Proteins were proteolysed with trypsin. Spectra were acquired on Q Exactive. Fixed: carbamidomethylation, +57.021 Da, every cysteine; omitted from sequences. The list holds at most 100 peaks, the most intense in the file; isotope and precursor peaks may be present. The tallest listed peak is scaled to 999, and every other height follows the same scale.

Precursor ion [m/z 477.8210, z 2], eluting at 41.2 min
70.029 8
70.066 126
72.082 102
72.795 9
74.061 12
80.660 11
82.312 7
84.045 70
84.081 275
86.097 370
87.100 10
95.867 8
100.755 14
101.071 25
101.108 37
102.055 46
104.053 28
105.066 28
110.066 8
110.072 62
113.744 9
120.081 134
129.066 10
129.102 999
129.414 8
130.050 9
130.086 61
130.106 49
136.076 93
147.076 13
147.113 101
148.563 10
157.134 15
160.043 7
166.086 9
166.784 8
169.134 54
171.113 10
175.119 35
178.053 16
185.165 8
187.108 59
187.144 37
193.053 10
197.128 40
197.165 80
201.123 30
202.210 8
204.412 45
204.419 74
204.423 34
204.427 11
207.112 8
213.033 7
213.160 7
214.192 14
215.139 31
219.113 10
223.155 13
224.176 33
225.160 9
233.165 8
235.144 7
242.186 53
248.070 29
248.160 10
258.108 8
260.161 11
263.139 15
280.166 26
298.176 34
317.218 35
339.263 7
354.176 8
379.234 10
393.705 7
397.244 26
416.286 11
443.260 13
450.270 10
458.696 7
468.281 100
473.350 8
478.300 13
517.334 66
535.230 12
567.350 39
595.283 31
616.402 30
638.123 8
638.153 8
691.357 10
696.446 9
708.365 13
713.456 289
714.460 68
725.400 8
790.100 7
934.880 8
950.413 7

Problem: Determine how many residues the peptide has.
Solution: Its length is 9 residues.

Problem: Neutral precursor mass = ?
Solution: The m/z less the proton mass (1.00728), all multiplied by 2, is 953.627 Da.

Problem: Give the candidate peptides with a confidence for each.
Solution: KIPVTVAVK [very strong, 99%]

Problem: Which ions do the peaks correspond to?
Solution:
Imm-P	70.066
Imm-V	72.082
Imm-T	74.061
Imm-K-NH3	84.081
Imm-L/I	86.097
Imm-L/I 13C	87.100
a1	101.108
y1-H2O	129.102
y1-NH3	130.086
y1	147.113
a2	214.192
b2-H2O	224.176
b2-NH3	225.160
b2	242.186
internal-PVT-H2O	280.166
internal-PVT	298.176
y3	317.218
internal-PVTV	397.244
y4	416.286
internal-PVTVA	468.281
y5	517.334
internal-PVTVAV	567.350
y6	616.402
y7	713.456
y7 13C	714.460

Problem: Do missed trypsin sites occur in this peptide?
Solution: 1 missed: after K1.